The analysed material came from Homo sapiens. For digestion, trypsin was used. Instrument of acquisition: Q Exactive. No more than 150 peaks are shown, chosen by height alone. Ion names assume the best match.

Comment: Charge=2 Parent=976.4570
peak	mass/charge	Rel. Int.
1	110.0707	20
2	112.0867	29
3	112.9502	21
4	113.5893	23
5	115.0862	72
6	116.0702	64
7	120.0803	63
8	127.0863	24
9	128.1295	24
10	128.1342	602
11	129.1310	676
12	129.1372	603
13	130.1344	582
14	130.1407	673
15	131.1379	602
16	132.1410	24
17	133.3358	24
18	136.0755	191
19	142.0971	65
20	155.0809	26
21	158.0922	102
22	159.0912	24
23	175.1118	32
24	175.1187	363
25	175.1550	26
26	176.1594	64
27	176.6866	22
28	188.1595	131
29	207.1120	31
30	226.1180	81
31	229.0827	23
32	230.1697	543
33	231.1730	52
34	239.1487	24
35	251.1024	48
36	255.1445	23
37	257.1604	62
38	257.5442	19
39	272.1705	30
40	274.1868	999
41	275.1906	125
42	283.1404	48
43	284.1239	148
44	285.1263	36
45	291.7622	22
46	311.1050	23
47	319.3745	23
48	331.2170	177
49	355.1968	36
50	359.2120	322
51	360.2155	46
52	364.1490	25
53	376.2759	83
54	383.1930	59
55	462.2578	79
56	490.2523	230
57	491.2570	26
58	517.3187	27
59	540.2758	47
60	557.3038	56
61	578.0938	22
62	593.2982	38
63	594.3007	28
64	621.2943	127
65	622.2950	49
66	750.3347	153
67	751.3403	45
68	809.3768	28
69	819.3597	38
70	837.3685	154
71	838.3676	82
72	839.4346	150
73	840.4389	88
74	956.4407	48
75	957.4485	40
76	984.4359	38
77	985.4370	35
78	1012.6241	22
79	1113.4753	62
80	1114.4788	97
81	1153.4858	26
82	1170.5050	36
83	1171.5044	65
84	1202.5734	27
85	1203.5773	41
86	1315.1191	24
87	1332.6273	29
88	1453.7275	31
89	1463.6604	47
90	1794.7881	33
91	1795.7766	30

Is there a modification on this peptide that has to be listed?
Yep: a TMT 6/10/11-plex tag on the N-terminus.

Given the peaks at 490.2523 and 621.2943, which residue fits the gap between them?
The interval measures 131.0420 and matches methionine (M), residue mass 131.0405.

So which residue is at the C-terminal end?
Arginine, symbol R.

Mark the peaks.
175.1187 is y1, 274.1868 is y2, 557.3038 is y5, 839.4346 is y8, 1202.5734 is y11, 359.2120 is b1, 490.2523 is b2, 621.2943 is b3, 750.3347 is b4, 837.3685 is b5, 984.4359 is b6, 1113.4753 is b7, 1170.5050 is b8, 158.0922 is y1-NH3, 257.1604 is y2-NH3, 540.2758 is y5-NH3, 383.1930 is y7-NH3²⁺, 819.3597 is b5-H2O, 331.2170 is a1, 462.2578 is a2, 593.2982 is a3, 809.3768 is a5, 956.4407 is a6, 127.0863 is int. GP-CO, 155.0809 is int. GP, 226.1180 is int. PQ, 283.1404 is int. GPQ, 284.1239 is int. EGP, 364.1490 is int. ESF, 112.0867 is imm R-NH3, 120.0803 is imm F, 230.1697 is tag ion, 128.1295 is tag reporter, 128.1342 is tag reporter, 129.1310 is tag reporter, 129.1372 is tag reporter, 130.1344 is tag reporter, 130.1407 is tag reporter, 131.1379 is tag reporter, 132.1410 is tag reporter+i, 231.1730 is tag ion+i, 275.1906 is y2+i, 285.1263 is int. EGP+i, 360.2155 is b1+i, 491.2570 is b2+i, 594.3007 is a3+i, 622.2950 is b3+i, 751.3403 is b4+i, 838.3676 is b5+i, 840.4389 is y8+i, 957.4485 is a6+i, 985.4370 is b6+i

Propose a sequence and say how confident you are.
[TMT6plex]-EMMESFEGPQPADVR
Confidence in the match: 99%

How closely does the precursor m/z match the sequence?
With a calculated m/z of 976.4582, the error comes to -1.2 ppm.